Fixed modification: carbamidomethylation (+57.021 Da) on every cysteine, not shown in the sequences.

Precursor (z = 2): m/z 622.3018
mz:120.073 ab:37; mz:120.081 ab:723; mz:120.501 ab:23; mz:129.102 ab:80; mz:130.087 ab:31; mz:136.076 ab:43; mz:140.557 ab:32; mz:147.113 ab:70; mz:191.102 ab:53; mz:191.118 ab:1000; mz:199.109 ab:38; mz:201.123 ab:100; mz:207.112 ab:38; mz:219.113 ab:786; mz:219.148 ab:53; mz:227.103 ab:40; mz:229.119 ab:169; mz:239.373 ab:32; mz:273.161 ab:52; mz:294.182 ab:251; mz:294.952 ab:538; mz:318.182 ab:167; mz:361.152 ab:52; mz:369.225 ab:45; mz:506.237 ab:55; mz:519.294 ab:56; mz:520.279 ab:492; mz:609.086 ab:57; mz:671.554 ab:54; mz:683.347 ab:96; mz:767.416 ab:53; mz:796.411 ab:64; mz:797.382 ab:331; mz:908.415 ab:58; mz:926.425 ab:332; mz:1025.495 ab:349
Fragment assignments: 147.113 (y(1)+) | 294.182 (y(2)+) | 520.279 (y(4)+) | 683.347 (y(5)+) | 797.382 (y(6)+) | 926.425 (y(7)+) | 1025.495 (y(8)+) | 219.113 (b(2)+) | 318.182 (b(3)+) | 129.102 (y(1)-H2O+) | 130.087 (y(1)-NH3+) | 908.415 (y(7)-H2O+) | 191.118 (a(2)+) | 199.109 (int PQ(+0.98)-CO) | 201.123 (int VE-CO) | 227.103 (int PQ(+0.98)) | 229.119 (int VE) | 120.081 (imm(F)) | 136.076 (imm(Y))
ID: AFVENYPQ(+0.98)FK
Confidence: 0.98
Competing matches: n/a
Formula: C60H82N12O17
Calculated mass: 1242.5921 Da
Precursor error: -2.4 ppm
Cleavages seen: 7 of 9
Protein match: Vacuolar protein sorting-associated protein 45 (VPS45, Q9NRW7)
Position in protein: 313-322
Taxon: Homo sapiens
Neutral mass: 1242.589 Da
Order not fixed by the main ion series: A1-F2, P7-Q8

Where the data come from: The sample comes from Homo sapiens. Digestion was done with trypsin. The technique used to fragment the peptides was HCD.